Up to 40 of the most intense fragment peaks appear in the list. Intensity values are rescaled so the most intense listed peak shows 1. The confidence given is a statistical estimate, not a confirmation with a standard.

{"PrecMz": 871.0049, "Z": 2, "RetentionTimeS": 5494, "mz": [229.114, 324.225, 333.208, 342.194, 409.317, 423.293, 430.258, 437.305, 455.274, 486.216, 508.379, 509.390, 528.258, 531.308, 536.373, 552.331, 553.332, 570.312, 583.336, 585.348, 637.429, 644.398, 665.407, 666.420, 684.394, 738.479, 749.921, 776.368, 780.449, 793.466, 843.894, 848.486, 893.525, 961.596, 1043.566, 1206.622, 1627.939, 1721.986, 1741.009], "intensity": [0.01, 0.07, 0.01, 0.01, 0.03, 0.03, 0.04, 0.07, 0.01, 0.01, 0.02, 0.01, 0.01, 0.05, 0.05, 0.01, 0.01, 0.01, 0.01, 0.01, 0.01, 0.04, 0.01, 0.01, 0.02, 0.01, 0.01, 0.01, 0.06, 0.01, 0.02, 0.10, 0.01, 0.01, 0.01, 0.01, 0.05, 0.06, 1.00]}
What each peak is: 333.208 -> y3, 430.258 -> y4, 531.308 -> y5, 644.398 -> y6, 848.486 -> y8, 1627.939 -> y15, 324.225 -> b3, 437.305 -> b4, 536.373 -> b5, 665.407 -> b6, 780.449 -> b7, 893.525 -> b8, 508.379 -> a5, 423.293 -> internal PIIV, 552.331 -> internal PIIVE
Suggested sequence: LPIIVEDLGFLTPSVK - 99%
Modifications: none | Chemical formula: C83H137N17O23 | Precursor mass error: -6.9 ppm | Bonds covered: 11 of 15 | Measured neutral mass: 1739.995 Da | Order not fixed by the main ion series: P2-I3, G9-F10, S14-K16

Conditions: The protein sample was treated with trypsin for digestion.